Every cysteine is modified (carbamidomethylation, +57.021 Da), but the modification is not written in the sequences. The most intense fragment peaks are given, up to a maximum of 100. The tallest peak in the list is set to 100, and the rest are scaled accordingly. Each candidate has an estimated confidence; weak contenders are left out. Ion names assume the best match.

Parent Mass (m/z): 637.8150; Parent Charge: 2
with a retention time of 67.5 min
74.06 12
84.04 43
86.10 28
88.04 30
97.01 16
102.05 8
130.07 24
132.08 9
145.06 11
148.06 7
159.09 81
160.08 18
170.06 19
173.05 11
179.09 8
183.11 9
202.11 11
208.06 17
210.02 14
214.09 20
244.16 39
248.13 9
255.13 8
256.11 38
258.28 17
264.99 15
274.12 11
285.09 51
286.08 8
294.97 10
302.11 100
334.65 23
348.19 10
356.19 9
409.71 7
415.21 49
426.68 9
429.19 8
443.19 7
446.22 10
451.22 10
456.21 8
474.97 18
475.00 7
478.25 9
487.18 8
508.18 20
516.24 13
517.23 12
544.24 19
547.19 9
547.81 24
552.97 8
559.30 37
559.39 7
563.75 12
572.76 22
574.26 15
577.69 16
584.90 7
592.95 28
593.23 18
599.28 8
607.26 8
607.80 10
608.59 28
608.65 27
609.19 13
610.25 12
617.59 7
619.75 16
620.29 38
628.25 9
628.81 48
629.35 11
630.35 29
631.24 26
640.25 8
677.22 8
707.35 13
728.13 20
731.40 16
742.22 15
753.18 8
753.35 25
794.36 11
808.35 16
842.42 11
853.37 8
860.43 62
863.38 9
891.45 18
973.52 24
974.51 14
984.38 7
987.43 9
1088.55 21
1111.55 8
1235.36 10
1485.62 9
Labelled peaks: 244.16 y2 +PK | 446.22 y4 +N[+0.9840]S | 559.30 y5 +I | 630.35 y6 +A | 731.40 y7 +T | 860.43 y8 +E | 973.52 y9 +I | 1088.55 y10 +D | 302.11 b2 +WD | 544.24 b4 +IE | 842.42 y8-H2O | 478.25 y9-H2O 2+ | 274.12 a2 | 516.24 a4 | 628.81 p-H2O 2+ | 84.04 Imm-E-H2O | 86.10 Imm-L/I | 88.04 Imm-D | 102.05 Imm-E | 159.09 Imm-W
Hits:
* WDIETAIN[+0.9840]SPK (95%)
Chemical formula: C57H87N13O20 | Error: -2.8 ppm | Matched intensity: 36% | Bond coverage: 8 of 10 | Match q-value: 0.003

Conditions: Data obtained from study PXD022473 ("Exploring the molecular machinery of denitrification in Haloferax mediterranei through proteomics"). The sample analysed here came from Haloferax mediterranei ATCC 33500. Recorded for this sample: strain: R-4 (ATCC 33500); material: membrane fraction (detergent micelles); genotype: wild type; treatment: anaerobic with 50 mM nitrate (denitrifying); time: 6 days anaerobic incubation; medium: 20% salt water with 0.5% yeast extract; extract: Triton X-100 solubilised membrane proteins; method: reversed-phase peptide LC, positive ESI QTOF, Auto MS/MS. Protease for the digest: trypsin. How were the ions fragmented? By CID.